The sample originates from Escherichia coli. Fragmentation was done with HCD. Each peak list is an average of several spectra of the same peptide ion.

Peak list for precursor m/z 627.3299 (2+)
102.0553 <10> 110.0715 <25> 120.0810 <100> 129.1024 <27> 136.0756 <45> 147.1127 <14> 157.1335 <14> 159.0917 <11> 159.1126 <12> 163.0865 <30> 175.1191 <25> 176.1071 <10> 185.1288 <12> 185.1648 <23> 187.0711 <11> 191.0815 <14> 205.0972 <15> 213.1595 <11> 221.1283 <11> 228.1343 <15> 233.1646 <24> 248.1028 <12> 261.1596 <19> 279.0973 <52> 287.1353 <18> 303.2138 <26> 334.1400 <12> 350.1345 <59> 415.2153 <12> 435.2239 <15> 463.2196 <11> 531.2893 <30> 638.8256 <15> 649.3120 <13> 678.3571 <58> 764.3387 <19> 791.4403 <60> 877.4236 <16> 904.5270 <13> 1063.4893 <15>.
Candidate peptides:
  YDAIIFGTPTR (99%)
Elemental formula: C58H88N14O17
Monoisotopic mass: 1252.6452 Da
Protein: NAD(P)H dehydrogenase (quinone) (wrbA, P0A8G6)
Residues the ladder does not order: Y1-D2, G7-T10
Marked peaks: y1 +R = 175.1191; y5 = 531.2893; y6 +F = 678.3571; y7 +I = 791.4403; y8 +I = 904.5270; b2 +YD = 279.0973; b3 +A = 350.1345; b4 +I = 463.2196; a4 = 435.2239; AI-CO internal = 157.1335; AI internal = 185.1288; DA internal = 187.0711; FG internal = 205.0972; IF-CO internal = 233.1646; IF internal = 261.1596; Imm-F = 120.0810; Imm-Y = 136.0756